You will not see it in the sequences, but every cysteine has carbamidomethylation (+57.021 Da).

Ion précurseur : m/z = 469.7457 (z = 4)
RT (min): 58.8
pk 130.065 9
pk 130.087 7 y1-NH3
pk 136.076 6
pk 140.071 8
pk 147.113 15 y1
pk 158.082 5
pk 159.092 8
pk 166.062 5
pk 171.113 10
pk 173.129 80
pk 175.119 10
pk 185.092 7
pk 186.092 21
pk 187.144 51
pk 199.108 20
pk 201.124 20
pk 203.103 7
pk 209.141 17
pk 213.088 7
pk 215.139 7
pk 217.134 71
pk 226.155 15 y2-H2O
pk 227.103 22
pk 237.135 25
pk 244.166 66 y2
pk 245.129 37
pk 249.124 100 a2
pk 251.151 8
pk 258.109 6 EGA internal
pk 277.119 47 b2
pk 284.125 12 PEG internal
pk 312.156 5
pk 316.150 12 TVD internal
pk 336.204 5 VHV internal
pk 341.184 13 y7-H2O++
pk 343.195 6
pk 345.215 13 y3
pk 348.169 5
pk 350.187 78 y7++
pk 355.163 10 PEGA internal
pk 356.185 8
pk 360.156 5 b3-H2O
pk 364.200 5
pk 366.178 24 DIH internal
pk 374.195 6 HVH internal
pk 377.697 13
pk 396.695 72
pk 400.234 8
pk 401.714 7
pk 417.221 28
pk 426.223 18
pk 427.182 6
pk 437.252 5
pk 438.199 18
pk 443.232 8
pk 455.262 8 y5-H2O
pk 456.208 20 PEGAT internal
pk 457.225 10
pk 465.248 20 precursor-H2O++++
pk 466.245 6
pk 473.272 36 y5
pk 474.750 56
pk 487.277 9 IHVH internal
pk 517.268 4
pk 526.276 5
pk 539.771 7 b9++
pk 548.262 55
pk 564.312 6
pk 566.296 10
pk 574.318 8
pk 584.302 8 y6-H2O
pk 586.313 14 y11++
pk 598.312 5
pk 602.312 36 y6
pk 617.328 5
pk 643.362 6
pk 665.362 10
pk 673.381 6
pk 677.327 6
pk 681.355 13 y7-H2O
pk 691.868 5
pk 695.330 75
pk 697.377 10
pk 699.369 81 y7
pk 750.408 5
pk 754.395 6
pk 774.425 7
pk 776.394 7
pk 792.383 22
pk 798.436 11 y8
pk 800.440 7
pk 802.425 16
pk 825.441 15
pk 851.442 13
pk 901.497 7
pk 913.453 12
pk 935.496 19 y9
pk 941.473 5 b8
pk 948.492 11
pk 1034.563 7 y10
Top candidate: FETVDIHVHVPEGATPK (0.99)
Modified residues: none
Formula: C85H130N22O26
Precursor mass error: +0.5 ppm
Explained intensity: 40%
Bonds covered: 11 of 16
Protein: Lon protease (lon, A1B832)
Taxon: Paracoccus denitrificans
Measured neutral mass: 1874.954 Da
Apparently also in the isolation window: FPFMGNAR (2+), giving y1 175.119, b2 245.129, y4 417.221, y5 548.262, y6 695.330, y7 792.383

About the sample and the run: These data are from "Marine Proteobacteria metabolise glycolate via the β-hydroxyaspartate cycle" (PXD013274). The biological material was derived from Paracoccus denitrificans PD1222. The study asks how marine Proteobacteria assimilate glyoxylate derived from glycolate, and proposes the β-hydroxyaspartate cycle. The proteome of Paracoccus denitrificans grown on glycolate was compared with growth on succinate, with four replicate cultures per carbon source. Sample details: strain: PD1222; material: cells; time: mid-exponential phase; extract: SDS lysate, tryptic peptides (SP3). The protein sample was treated with trypsin for digestion. MS used: Q Exactive.